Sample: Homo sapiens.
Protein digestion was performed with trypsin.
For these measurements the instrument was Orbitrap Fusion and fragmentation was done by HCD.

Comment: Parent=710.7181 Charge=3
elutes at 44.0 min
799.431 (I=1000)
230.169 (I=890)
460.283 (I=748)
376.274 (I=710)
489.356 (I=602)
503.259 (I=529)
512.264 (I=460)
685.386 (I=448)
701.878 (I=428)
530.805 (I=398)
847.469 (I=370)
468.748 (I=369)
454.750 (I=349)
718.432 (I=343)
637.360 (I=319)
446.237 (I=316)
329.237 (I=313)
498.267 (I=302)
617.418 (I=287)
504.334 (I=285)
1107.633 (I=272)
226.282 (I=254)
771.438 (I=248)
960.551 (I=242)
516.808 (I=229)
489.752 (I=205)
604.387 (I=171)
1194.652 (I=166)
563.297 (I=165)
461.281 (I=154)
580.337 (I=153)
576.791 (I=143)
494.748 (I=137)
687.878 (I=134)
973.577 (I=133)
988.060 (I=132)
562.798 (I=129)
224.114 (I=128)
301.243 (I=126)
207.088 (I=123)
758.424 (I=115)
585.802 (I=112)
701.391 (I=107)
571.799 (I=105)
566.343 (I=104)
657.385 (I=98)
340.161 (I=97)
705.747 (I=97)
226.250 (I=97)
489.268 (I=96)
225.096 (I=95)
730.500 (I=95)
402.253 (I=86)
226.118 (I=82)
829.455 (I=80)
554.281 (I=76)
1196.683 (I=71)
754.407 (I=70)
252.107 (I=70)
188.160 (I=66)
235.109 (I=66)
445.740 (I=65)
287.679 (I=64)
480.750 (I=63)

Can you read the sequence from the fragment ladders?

The precursor is at m/z 710.7181, its charge is 3+, and its neutral mass is 2129.132 Da.

Stepping through the y ions from the C-terminus, beginning from water plus a proton (19.018):
y1 376.274: +357.256 = K(+229.16)
y2 489.356: +113.082 = L/I
y3 604.387: +115.031 = D
y4 718.432: +114.045 = N
y5 847.469: +129.037 = E
y6 960.551: +113.082 = L/I
y7 1107.633: +147.082 = F
y8 1194.652: +87.019 = S
From the final y ion to the whole peptide (MH+): 935.49 = residues left unassigned

Reading the b ions from the N-terminus, with a proton (1.007) as the start:
b1 329.237: +328.230 = V with the terminal +229.16
b2 460.283: +131.046 = M
b4 685.386: +225.103 = a mass that would fit P + Q
b5 799.431: +114.045 = N

b 799.431 plus y 1194.652 differs from the neutral mass plus two protons by 137.06 = H

From these steps alone: [TMT6plex]-VM[225.103]NHSFLENDLK[TMT6plex]. L stands for leucine or isoleucine, which have the same mass.

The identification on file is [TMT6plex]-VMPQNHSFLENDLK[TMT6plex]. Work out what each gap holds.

225.103 Da is PQ, whose residues add up to 225.111.
Whole peptide: calculated 2129.135 Da, measured 2129.132.

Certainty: high
Annotated peaks:
376.274 y1
489.356 y2
604.387 y3
718.432 y4
847.469 y5
960.551 y6
1107.633 y7
1194.652 y8
329.237 b1
460.283 b2
685.386 b4
799.431 b5
468.748 b6^2
512.264 b7^2
585.802 b8^2
701.391 y4-17
829.455 y5-18
503.259 b7-18^2
576.791 b8-18^2
301.243 a1
771.438 a5
207.088 int. HS-18
224.114 int. NH-28
225.096 int. HS
226.118 int. PQ
235.109 int. SF
252.107 int. NH
340.161 int. PQN
230.169 cleaved tag